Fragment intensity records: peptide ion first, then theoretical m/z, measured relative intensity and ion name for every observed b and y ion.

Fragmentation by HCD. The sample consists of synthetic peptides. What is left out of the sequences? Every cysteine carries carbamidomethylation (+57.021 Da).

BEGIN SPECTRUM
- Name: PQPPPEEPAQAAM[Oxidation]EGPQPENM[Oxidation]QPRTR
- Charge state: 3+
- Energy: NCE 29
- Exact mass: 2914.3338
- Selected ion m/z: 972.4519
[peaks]
1) 175.119:4 y1
2) 226.119:100 b2
3) 265.164:2 y4++
4) 323.171:5 b3
5) 329.193:2 y5++
6) 420.224:3 b4
7) 459.732:2 y7++
8) 572.780:3 y9++
9) 685.336:2 y11++
10) 713.846:9 y12++
11) 887.404:3 y15++
12) 918.457:3 y7
13) 922.923:3 y16++
14) 1070.997:14 y19++
15) 1071.510:32 b10
16) 1135.518:5 y20++
17) 1248.566:22 y22++
18) 1297.092:11 y23++
19) 1345.619:21 y24++
END SPECTRUM

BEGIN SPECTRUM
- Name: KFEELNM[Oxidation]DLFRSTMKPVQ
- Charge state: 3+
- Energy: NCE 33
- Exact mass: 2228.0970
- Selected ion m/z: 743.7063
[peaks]
1) 147.076:100 y1
2) 246.145:15 y2
3) 276.171:12 b2
4) 343.198:67 y3
5) 405.213:9 b3
6) 471.293:9 y4
7) 473.761:1 y8++
8) 534.256:5 b4
9) 547.295:1 y9++
10) 602.333:3 y5
11) 603.837:10 y10++
12) 647.340:6 b5
13) 661.350:3 y11++
14) 703.381:3 y6
15) 761.383:3 b6
16) 790.413:2 y7
17) 791.889:6 y13++
18) 814.393:5 b13++
19) 848.431:10 y14++
20) 879.913:7 b14++
21) 912.953:8 y15++
22) 943.961:11 b15++
23) 977.474:9 y16++
24) 992.487:2 b16++
25) 1023.445:4 b8
26) 1042.021:2 b17++
27) 1051.008:8 y17++
END SPECTRUM

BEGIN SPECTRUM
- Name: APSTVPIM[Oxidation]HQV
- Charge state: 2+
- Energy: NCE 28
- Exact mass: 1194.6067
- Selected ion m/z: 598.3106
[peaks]
1) 169.097:13 b2
2) 256.129:6 b3
3) 357.177:11 b4
4) 370.692:5 y6++
5) 383.204:11 y3
6) 420.226:8 y7++
7) 456.245:31 b5
8) 530.239:5 y4
9) 539.771:17 b10++
10) 562.792:27 y10++
11) 740.376:100 y6
12) 839.444:20 y7
13) 940.492:6 y8
14) 950.476:5 b9
15) 1027.524:17 y9
END SPECTRUM

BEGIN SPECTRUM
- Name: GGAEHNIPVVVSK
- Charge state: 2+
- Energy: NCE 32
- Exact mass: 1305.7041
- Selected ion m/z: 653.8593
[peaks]
1) 147.113:61 y1
2) 186.087:8 b3
3) 234.145:96 y2
4) 333.213:62 y3
5) 388.688:18 b8++
6) 432.282:16 y4
7) 438.222:19 b9++
8) 452.189:13 b5
9) 487.756:24 b10++
10) 496.798:34 y9++
11) 566.232:36 b6
12) 628.403:37 y6
13) 679.316:100 b7
14) 741.487:9 y7
15) 855.530:21 y8
16) 875.437:55 b9
17) 974.505:62 b10
18) 992.589:13 y9
19) 1073.574:26 b11
END SPECTRUM

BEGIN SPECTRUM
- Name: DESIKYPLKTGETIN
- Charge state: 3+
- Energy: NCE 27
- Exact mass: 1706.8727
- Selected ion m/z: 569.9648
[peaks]
1) 133.061:100 y1
2) 245.077:13 b2
3) 246.145:4 y2
4) 332.109:13 b3
5) 347.193:1 y3
6) 417.206:3 b7++
7) 445.193:7 b4
8) 573.288:4 b5
9) 588.319:1 b10++
10) 616.830:1 b11++
11) 632.351:1 y11++
12) 681.351:6 b12++
13) 688.893:1 y12++
14) 731.875:18 b13++
15) 736.351:16 b6
16) 762.399:2 y7
17) 788.417:12 b14++
18) 833.404:2 b7
19) 946.488:8 b8
20) 972.536:1 y9
21) 1074.583:2 b9
22) 1175.631:1 b10
23) 1361.695:1 b12
END SPECTRUM

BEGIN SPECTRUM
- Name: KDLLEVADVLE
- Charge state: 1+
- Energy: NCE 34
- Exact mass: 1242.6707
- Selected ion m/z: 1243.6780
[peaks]
1) 244.129:34 b2
2) 261.145:4 y2
3) 357.213:38 b3
4) 470.297:35 b4
5) 546.277:1 y5
6) 599.340:64 b5
7) 645.345:1 y6
8) 698.408:77 b6
9) 769.445:48 b7
10) 774.388:1 y7
11) 884.472:100 b8
12) 983.541:66 b9
13) 1096.625:23 b10
END SPECTRUM

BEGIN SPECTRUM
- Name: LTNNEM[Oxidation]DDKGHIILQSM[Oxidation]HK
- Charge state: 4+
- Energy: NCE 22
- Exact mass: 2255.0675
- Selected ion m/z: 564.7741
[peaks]
1) 215.139:17 b2
2) 436.737:3 y7++
3) 474.922:5 y12+++
4) 493.279:3 y8++
5) 499.905:7 b13+++
6) 518.239:4 y4
7) 537.600:4 b14+++
8) 562.276:4 y14+++
9) 605.291:3 y15+++
10) 636.270:7 b11++
11) 643.305:6 y16+++
12) 646.298:6 y5
13) 658.308:3 b17+++
14) 681.319:100 y17+++
15) 692.812:6 b12++
16) 715.002:81 y18+++
17) 749.354:4 b13++
18) 759.382:7 y6
19) 872.466:3 y7
20) 907.432:3 y15++
END SPECTRUM

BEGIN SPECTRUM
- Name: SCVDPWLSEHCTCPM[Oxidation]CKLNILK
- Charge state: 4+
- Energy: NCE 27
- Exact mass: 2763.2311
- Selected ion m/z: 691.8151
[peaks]
1) 147.113:6 y1
2) 248.070:53 b2
3) 260.197:2 y2
4) 347.138:7 b3
5) 462.165:7 b4
6) 566.815:5 y9++
7) 636.293:1 y15+++
8) 673.988:5 y16+++
9) 736.014:6 y17+++
10) 768.365:100 y18+++
11) 777.369:3 y12++
12) 806.707:50 y19+++
13) 839.730:43 y20+++
14) 845.898:10 y13++
15) 910.420:5 y14++
16) 945.413:2 b8
17) 953.936:20 y15++
18) 1010.478:13 y16++
19) 1103.517:5 y17++
20) 1152.044:6 y18++
END SPECTRUM

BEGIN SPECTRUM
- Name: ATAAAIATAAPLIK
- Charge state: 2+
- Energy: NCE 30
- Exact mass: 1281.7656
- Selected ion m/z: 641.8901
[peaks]
1) 147.113:44 y1
2) 173.092:36 b2
3) 244.129:28 b3
4) 260.197:11 y2
5) 315.166:45 b4
6) 386.203:60 b5
7) 470.334:70 y4
8) 499.287:22 b6
9) 541.371:15 y5
10) 570.325:7 b7
11) 612.408:24 y6
12) 713.456:46 y7
13) 742.409:9 b9
14) 784.493:100 y8
15) 897.577:49 y9
16) 968.614:40 y10
17) 1039.651:11 y11
END SPECTRUM

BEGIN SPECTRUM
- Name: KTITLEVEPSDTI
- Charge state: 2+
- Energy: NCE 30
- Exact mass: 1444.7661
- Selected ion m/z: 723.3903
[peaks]
1) 132.102:11 y1
2) 230.150:3 b2
3) 233.150:46 y2
4) 343.234:7 b3
5) 348.177:3 y3
6) 435.209:2 y4
7) 444.282:7 b4
8) 532.261:85 y5
9) 557.366:23 b5
10) 657.843:14 b12++
11) 661.304:11 y6
12) 686.408:22 b6
13) 760.372:2 y7
14) 785.477:44 b7
15) 914.519:100 b8
16) 1011.572:2 b9
17) 1098.604:12 b10
18) 1213.631:29 b11
19) 1314.679:8 b12
END SPECTRUM

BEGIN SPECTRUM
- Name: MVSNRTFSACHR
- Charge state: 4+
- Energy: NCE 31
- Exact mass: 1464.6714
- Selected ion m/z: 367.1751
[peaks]
1) 156.593:4 y2++
2) 175.119:32 y1
3) 231.116:3 b2
4) 236.608:7 y3++
5) 272.126:5 y4++
6) 294.650:1 b5++
7) 312.178:23 y2
8) 315.642:6 y5++
9) 389.177:1 y6++
10) 412.528:4 y10+++
11) 439.701:1 y7++
12) 472.209:36 y3
13) 517.751:5 y8++
14) 543.246:28 y4
15) 574.773:21 y9++
16) 618.289:100 y10++
17) 630.278:31 y5
18) 689.340:1 b6
19) 777.346:5 y6
20) 878.394:6 y7
END SPECTRUM